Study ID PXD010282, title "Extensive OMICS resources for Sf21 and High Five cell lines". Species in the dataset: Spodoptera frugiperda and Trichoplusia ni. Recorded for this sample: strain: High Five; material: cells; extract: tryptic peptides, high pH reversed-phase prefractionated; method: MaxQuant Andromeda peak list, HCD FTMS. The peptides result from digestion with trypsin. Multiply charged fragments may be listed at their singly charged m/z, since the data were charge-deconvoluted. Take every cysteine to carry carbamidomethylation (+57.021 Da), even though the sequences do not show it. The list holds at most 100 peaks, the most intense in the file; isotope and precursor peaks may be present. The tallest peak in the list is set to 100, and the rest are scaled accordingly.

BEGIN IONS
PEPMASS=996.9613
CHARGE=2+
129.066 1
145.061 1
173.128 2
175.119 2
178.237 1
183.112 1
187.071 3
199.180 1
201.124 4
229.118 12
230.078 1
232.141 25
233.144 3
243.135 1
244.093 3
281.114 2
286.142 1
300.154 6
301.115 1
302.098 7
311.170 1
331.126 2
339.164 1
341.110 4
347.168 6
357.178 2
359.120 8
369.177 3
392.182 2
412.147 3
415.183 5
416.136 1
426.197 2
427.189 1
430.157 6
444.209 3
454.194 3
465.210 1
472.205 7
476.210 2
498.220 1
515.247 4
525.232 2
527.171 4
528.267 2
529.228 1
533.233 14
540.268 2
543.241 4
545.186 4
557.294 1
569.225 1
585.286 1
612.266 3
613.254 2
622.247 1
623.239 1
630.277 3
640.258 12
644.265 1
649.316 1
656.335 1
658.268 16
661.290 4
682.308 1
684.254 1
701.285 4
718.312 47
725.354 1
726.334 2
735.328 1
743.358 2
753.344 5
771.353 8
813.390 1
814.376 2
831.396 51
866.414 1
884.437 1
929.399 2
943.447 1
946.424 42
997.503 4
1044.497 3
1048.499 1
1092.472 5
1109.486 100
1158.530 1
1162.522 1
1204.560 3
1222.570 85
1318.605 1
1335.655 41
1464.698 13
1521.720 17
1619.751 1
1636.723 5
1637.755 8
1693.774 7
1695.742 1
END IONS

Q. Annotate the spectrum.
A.
1109.486: y10+
1222.570: y11+
831.396: y8+
718.312: y7+
946.424: y9+
1335.655: y12+
232.141: y2+
1521.720: y14+
658.268: b7+
533.233: y5+
1464.698: y13+
229.118: b2+
640.258: b7-H2O+
771.353: b8+
359.120: internal-DAGN(+0.98)
302.098: internal-N(+0.98)GE
1693.774: y16+
472.205: b5+
300.154: b3+
347.168: y3+
430.157: internal-QGED
415.183: internal-N(+0.98)GEI
753.344: b8-H2O+
661.290: y6+
201.124: a2+
701.285: y7-NH3+
454.194: b5-H2O+
630.277: a7+
444.209: a5+
244.093: internal-DAG
187.071: internal-DA
1204.560: y11-H2O+
233.144: y2+ isotope
175.119: y1+
929.399: y9-NH3+
392.182: internal-IYD
743.358: a8+
357.178: b4+
476.210: y4+
814.376: y8-NH3+
301.115: internal-AGN(+0.98)G
286.142: internal-DIG
230.078: internal-GN(+0.98)G
813.390: y8-H2O+
1162.522: b11+
644.265: y6-NH3+
884.437: b9+
529.228: b6+
339.164: b4-H2O+
243.135: internal-EI
129.066: internal-AG

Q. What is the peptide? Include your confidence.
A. LDAGN(+0.98)GEIIYDIGQGEDGR
Match confidence: 0.99

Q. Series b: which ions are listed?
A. b2, b3, b4, b5, b6, b7, b8, b9 and b11.

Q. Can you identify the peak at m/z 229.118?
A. m/z 229.118 corresponds to b2+, i.e. the first 2 residues (LD), charge 1+.